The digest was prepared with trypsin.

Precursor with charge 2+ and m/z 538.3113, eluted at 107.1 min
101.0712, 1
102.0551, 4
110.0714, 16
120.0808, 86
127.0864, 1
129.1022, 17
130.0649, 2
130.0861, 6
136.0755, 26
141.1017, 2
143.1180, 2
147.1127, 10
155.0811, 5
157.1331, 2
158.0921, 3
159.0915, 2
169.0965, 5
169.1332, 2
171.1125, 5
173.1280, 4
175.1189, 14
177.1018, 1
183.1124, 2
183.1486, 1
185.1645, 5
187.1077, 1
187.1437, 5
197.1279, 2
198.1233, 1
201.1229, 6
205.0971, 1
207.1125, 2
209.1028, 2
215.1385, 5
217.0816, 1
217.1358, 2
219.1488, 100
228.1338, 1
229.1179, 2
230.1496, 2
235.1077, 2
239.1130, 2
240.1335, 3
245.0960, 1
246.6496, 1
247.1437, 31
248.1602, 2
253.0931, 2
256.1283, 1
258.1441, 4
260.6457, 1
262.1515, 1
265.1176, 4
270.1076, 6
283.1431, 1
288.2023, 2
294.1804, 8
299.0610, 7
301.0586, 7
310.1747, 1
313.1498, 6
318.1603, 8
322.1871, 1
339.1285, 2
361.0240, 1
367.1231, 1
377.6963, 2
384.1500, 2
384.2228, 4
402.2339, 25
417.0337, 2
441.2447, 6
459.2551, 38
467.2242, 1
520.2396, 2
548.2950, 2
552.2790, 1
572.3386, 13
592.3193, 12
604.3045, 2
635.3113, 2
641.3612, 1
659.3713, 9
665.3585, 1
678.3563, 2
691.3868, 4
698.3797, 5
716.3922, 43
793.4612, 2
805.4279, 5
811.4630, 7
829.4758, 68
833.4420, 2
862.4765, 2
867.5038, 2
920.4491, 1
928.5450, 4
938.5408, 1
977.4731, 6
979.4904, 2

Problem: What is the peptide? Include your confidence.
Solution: FVLGSIGPGTK
Est. probability: 99%

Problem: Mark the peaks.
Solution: 147.1127 -> y1, 248.1602 -> y2, 402.2339 -> y4, 459.2551 -> y5, 572.3386 -> y6, 659.3713 -> y7, 716.3922 -> y8, 829.4758 -> y9, 928.5450 -> y10, 247.1437 -> b2, 129.1022 -> y1-H2O, 130.0861 -> y1-NH3, 230.1496 -> y2-H2O, 384.2228 -> y4-H2O, 441.2447 -> y5-H2O, 641.3612 -> y7-H2O, 698.3797 -> y8-H2O, 811.4630 -> y9-H2O, 219.1488 -> a2, 127.0864 -> GP-CO internal, 143.1180 -> LG-CO internal, 155.0811 -> GP internal, 171.1125 -> LG internal, 173.1280 -> SI-CO internal, 183.1124 -> SI-H2O internal, 201.1229 -> SI internal, 240.1335 -> LGS-H2O internal, 256.1283 -> PGT internal, 258.1441 -> LGS internal, 313.1498 -> GPGT internal, 120.0808 -> imm. F

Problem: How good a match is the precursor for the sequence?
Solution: That is an error of +0.7 ppm, since the calculated m/z is 538.3109.